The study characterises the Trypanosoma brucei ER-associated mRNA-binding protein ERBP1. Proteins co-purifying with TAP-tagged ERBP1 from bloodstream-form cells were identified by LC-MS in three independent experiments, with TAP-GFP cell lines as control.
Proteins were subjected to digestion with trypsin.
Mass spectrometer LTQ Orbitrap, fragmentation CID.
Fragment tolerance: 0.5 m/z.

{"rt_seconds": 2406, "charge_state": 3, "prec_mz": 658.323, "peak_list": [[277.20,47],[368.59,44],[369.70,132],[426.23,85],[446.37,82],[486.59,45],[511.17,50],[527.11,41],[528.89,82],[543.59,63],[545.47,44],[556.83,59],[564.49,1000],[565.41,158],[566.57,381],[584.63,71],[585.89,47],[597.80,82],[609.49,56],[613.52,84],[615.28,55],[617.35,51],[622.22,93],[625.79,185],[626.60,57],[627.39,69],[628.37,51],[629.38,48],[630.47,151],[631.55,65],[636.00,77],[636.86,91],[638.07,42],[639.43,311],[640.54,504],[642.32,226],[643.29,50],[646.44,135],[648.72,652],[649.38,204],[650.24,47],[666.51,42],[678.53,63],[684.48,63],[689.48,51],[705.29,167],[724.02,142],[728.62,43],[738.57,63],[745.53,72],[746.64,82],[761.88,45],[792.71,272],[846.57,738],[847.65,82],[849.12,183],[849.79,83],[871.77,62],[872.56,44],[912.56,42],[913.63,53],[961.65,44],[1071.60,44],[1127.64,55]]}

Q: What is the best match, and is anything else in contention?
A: FEIHDVRDDPALGTMTR (prob. 0.99)

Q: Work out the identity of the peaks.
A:
678.53	y6
846.57	y8
961.65	y9
666.51	y12 2+
724.02	y13 2+
792.71	y14 2+
528.89	y14 3+
849.12	y15 2+
566.57	y15 3+
913.63	y16 2+
277.20	b2
642.32	b5
1127.64	b9
564.49	b9 2+
648.72	b11 2+
705.29	b12 2+
849.79	b15 2+
639.43	b11-H2O 2+
643.29	b5 isotope
847.65	y8 isotope

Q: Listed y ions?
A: y6, y8, y9, y12, y13, y14, y15 and y16.

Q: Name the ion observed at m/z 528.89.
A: Ion y14 3+ is the peak at m/z 528.89: the last 14 residues (HDVRDDPALGTMTR), charge 3+.

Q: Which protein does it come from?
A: Mitochondrial RNA binding protein 1 (Tb11.55.0009, Q386Y3), residues 32 to 48.

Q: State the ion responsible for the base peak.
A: The ion observed at m/z 564.49 is b9 2+. It represents the first 9 residues (FEIHDVRDD), charge 2+.